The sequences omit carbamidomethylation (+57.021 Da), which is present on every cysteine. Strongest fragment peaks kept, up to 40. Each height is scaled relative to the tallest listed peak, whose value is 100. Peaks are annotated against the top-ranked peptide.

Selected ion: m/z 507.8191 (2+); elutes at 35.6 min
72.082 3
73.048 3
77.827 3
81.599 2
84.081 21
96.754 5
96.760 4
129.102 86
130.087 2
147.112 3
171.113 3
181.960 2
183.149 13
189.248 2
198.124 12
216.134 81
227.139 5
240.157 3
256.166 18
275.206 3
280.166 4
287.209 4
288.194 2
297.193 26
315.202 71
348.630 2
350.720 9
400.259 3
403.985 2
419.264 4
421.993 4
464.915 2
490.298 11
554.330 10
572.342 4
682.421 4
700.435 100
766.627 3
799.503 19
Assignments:
700.435: y7
129.102: y1-H2O
216.134: b2
315.202: b3
297.193: b3-H2O
84.081: K-NH3 immonium
799.503: y8
198.124: b2-H2O
490.298: y5
554.330: internal-PIAGSK
350.720: y7²⁺
419.264: y4
682.421: y7-H2O
287.209: a3
400.259: y8²⁺
275.206: y2
72.082: V immonium
147.112: y1
130.087: y1-NH3
Rank 1: SKVPIAGSKK
Assignment confidence: very high, 99%
Competing matches: -
Modified residues: none | Formula: C45H83N13O13 | Calculated mass: 1013.6233 Da | Matched intensity: 85% | Precursor neutral mass: 1013.624 Da | Order not fixed by the main ion series: S1-K2, P4-I5, G7-S8

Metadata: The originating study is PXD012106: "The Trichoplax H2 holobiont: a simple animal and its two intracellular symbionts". Sample source (organism): Trichoplax sp. H2. Experimental condition: material: whole animals. The proteins underwent trypsin digestion. MS2 spectra: HCD, acquired on Q Exactive.